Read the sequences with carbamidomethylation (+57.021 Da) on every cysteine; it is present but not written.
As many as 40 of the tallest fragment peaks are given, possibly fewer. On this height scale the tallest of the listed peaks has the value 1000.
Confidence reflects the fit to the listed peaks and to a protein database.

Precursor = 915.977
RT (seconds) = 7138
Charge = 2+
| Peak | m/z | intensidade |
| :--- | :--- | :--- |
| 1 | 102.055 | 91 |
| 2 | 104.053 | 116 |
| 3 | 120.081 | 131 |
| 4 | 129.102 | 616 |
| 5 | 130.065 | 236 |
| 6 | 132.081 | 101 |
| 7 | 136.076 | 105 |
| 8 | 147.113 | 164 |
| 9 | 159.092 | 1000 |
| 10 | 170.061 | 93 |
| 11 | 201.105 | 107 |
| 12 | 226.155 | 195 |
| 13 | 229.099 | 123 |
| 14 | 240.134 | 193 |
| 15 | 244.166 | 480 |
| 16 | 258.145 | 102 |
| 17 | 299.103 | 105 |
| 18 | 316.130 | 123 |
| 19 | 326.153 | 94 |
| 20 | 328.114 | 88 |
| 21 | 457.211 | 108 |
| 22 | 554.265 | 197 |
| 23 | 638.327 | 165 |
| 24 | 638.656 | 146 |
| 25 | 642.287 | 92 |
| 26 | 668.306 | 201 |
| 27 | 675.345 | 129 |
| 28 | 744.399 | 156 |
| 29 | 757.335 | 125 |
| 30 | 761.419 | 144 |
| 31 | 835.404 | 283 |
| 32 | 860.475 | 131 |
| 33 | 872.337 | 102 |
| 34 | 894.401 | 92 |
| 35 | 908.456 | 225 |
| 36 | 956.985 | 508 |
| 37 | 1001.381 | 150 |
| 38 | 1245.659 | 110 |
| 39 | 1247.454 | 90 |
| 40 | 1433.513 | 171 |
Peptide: GSLLDDEQLVNTLQASK - 90%
PTMs: none | Chemical formula: C77H131N21O30
Marked peaks: 102.055 (imm. E) | 129.102 (y(1)-H2O) | 147.113 (y(1)) | 240.134 (b(3)-H2O) | 258.145 (b(3)) | 744.399 (y(7)-NH3) | 761.419 (y(7)) | 860.475 (y(8))

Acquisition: Sample source (organism): Dreissena rostriformis bugensis. Experimental condition: material: digestive gland. The digest was prepared with trypsin. The measurements were made on Q Exactive HF-X.